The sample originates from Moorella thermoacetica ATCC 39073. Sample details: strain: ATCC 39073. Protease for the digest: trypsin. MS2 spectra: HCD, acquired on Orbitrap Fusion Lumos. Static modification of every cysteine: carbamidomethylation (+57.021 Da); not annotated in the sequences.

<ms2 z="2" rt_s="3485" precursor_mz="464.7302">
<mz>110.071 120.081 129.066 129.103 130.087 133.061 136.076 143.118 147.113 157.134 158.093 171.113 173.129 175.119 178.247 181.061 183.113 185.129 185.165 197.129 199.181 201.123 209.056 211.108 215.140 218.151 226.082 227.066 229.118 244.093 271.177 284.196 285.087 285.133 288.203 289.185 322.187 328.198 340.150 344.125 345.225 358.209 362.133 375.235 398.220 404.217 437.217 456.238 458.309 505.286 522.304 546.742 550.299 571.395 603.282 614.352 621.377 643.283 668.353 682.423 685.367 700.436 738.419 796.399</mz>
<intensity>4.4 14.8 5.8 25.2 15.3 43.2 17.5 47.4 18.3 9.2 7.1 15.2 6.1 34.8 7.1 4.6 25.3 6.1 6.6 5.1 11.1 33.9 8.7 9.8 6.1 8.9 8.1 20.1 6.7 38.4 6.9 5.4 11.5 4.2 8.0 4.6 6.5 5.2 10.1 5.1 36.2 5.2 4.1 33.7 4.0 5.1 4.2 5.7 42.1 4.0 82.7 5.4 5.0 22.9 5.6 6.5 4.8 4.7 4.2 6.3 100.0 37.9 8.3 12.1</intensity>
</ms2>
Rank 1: DQYFSLR - 99%
Modified residues: none
Chemical formula: C42H61N11O13
Theoretical neutral mass: 927.4450 Da
Precursor mass error: +0.9 ppm
Bonds covered: 5 of 6
Order not fixed by the main ion series: D1-Q2
Annotated peaks: F immonium = 120.081 | Y immonium = 136.076 | y1-NH3 = 158.093 | int. SL-CO = 173.129 | y1 = 175.119 | int. SL-H2O = 183.113 | int. SL = 201.123 | b2-H2O = 226.082 | b2-NH3 = 227.066 | b2 = 244.093 | y2-NH3 = 271.177 | y2 = 288.203 | y3-NH3 = 358.209 | y3 = 375.235 | y4 = 522.304 | y5 = 685.367 | y6-NH3 = 796.399